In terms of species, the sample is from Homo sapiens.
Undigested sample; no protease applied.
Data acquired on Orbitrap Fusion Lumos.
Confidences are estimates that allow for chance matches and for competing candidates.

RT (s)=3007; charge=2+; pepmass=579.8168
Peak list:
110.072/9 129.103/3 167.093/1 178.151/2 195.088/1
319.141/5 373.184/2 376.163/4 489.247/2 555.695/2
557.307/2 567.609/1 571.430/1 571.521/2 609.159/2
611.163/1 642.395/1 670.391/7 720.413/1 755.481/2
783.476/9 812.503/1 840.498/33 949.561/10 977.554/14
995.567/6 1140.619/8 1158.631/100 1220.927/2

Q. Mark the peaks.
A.
| m/z | ion |
|---|---|
| 319.141 | y2 |
| 376.163 | y3 |
| 489.247 | y4 |
| 373.184 | b3 |
| 557.307 | b5 |
| 670.391 | b6 |
| 783.476 | b7 |
| 840.498 | b8 |
| 977.554 | b9 |
| 642.395 | a6 |
| 755.481 | a7 |
| 812.503 | a8 |
| 949.561 | a9 |
| 1158.631 | precursor |
| 110.072 | imm(H) |

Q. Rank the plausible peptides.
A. {"RTDAILLGHY": 0.99}

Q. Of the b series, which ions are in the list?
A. b3, b5, b6, b7, b8 and b9.

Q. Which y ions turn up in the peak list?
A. y2, y3 and y4.

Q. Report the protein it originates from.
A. F-box only protein 9 (FBXO9, Q9UK97), residues 330 to 339.

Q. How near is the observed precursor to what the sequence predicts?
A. Expected m/z 579.8169; deviation -0.2 ppm.